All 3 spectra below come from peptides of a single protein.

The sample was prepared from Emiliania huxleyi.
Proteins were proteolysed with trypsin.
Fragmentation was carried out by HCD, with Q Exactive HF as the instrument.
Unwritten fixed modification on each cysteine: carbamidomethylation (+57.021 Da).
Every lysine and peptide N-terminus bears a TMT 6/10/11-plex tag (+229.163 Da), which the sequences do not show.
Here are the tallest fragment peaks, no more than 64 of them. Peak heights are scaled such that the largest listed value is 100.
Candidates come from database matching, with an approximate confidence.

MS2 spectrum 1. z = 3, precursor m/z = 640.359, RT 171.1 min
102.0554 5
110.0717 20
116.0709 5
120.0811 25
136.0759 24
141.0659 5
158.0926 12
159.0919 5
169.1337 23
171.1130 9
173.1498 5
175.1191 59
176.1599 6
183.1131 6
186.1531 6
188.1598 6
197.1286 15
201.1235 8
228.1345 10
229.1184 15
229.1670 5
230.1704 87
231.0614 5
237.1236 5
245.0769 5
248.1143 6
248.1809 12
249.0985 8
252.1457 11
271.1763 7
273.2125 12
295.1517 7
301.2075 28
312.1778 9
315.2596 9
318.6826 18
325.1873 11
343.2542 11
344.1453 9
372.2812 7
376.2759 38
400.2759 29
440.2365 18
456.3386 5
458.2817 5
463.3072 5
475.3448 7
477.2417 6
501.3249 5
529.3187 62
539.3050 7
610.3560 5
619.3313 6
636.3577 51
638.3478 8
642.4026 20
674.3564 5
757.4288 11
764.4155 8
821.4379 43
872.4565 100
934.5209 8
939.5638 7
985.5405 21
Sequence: AVELDDLLGGAPVQHR
Conf.: 99%
Alternative assignments: none
Fragment matches:
102.0554 5 immonium E
110.0717 20 immonium H
116.0709 5 none
120.0811 25 none
136.0759 24 none
141.0659 5 none
158.0926 12 y1-NH3
159.0919 5 none
169.1337 23 PV-CO internal
171.1130 9 LG internal
173.1498 5 none
175.1191 59 y1
176.1599 6 none
183.1131 6 none
186.1531 6 none
188.1598 6 none
197.1286 15 PV internal
201.1235 8 VE-CO internal
228.1345 10 VQ internal
229.1184 15 VE internal
229.1670 5 none
230.1704 87 tag ion
231.0614 5 DD internal
237.1236 5 none
245.0769 5 none
248.1143 6 none
248.1809 12 none
249.0985 8 none
252.1457 11 none
271.1763 7 none
273.2125 12 a1
295.1517 7 y2-NH3
301.2075 28 b1
312.1778 9 y2
315.2596 9 none
318.6826 18 y5²⁺
325.1873 11 PVQ internal
343.2542 11 none
344.1453 9 LDD internal
372.2812 7 a2
376.2759 38 none
400.2759 29 b2
440.2365 18 y3
456.3386 5 none
458.2817 5 none
463.3072 5 none
475.3448 7 none
477.2417 6 none
501.3249 5 a3
529.3187 62 b3
539.3050 7 y4
610.3560 5 none
619.3313 6 y5-NH3
636.3577 51 y5
638.3478 8 none
642.4026 20 b4
674.3564 5 none
757.4288 11 b5
764.4155 8 y7
821.4379 43 y8
872.4565 100 b6
934.5209 8 y9
939.5638 7 none
985.5405 21 b7

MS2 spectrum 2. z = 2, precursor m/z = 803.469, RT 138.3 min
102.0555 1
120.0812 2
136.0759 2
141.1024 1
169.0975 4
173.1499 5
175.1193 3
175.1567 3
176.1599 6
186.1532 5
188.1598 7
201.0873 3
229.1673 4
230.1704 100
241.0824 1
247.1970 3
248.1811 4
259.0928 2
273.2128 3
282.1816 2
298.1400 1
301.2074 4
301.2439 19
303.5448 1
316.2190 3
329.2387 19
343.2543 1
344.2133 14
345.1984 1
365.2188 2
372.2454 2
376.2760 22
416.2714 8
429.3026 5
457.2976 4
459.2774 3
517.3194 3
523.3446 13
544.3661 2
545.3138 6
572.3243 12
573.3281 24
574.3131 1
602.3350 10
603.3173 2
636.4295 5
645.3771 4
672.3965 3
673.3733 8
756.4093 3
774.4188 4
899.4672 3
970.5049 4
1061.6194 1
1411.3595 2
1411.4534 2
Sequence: VSEGAEPALFK
Conf.: 99%
Alternative assignments: none
Fragment matches:
102.0555 1 immonium E
120.0812 2 immonium F
136.0759 2 none
141.1024 1 none
169.0975 4 none
173.1499 5 none
175.1193 3 none
175.1567 3 none
176.1599 6 none
186.1532 5 none
188.1598 7 none
201.0873 3 none
229.1673 4 none
230.1704 100 tag ion
241.0824 1 none
247.1970 3 none
248.1811 4 none
259.0928 2 none
273.2128 3 none
282.1816 2 PAL internal
298.1400 1 AEP internal
301.2074 4 none
301.2439 19 a1
303.5448 1 none
316.2190 3 none
329.2387 19 b1
343.2543 1 none
344.2133 14 none
345.1984 1 none
365.2188 2 none
372.2454 2 none
376.2760 22 y1
416.2714 8 b2
429.3026 5 none
457.2976 4 none
459.2774 3 none
517.3194 3 a3
523.3446 13 y2
544.3661 2 none
545.3138 6 b3
572.3243 12 none
573.3281 24 none
574.3131 1 none
602.3350 10 b4
603.3173 2 none
636.4295 5 y3
645.3771 4 a5
672.3965 3 none
673.3733 8 b5
756.4093 3 none
774.4188 4 none
899.4672 3 b7
970.5049 4 b8
1061.6194 1 y8
1411.3595 2 none
1411.4534 2 none

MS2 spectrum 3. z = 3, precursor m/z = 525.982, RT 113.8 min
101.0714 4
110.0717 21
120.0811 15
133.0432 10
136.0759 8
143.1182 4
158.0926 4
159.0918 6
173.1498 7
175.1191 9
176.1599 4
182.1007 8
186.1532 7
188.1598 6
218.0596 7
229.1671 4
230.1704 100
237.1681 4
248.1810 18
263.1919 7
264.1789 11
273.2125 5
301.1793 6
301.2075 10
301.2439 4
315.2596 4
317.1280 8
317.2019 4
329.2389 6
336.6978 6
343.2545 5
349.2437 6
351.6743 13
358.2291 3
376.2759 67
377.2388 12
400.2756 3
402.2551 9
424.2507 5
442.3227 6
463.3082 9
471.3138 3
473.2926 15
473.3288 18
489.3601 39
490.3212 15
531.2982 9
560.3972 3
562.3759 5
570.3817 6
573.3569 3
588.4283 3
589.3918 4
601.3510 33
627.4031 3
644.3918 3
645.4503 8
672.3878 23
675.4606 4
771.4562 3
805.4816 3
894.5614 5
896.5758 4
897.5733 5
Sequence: ATAQAVCGVLK
Conf.: 99%
Alternative assignments: none
Fragment matches:
101.0714 4 immonium Q
110.0717 21 none
120.0811 15 none
133.0432 10 immonium C(cam)
136.0759 8 none
143.1182 4 none
158.0926 4 none
159.0918 6 none
173.1498 7 none
175.1191 9 none
176.1599 4 none
182.1007 8 none
186.1532 7 none
188.1598 6 none
218.0596 7 none
229.1671 4 none
230.1704 100 tag ion
237.1681 4 none
248.1810 18 none
263.1919 7 none
264.1789 11 none
273.2125 5 a1
301.1793 6 none
301.2075 10 b1
301.2439 4 none
315.2596 4 none
317.1280 8 VCG internal
317.2019 4 none
329.2389 6 none
336.6978 6 none
343.2545 5 none
349.2437 6 none
351.6743 13 none
358.2291 3 none
376.2759 67 y1
377.2388 12 none
400.2756 3 none
402.2551 9 b2
424.2507 5 none
442.3227 6 none
463.3082 9 none
471.3138 3 none
473.2926 15 b3
473.3288 18 none
489.3601 39 y2
490.3212 15 none
531.2982 9 none
560.3972 3 none
562.3759 5 none
570.3817 6 none
573.3569 3 a4
588.4283 3 y3
589.3918 4 none
601.3510 33 b4
627.4031 3 none
644.3918 3 a5
645.4503 8 y4
672.3878 23 b5
675.4606 4 none
771.4562 3 b6
805.4816 3 y5
894.5614 5 none
896.5758 4 none
897.5733 5 none

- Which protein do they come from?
  Gelsolin with villin headpeace (EMIHUDRAFT_417468, R1DUQ5).

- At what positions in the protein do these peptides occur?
  AVELDDLLGGAPVQHR (78-93), VSEGAEPALFK (319-329), ATAQAVCGVLK (563-573).

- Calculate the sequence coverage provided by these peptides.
  In residues: 38 of 857, or 4%.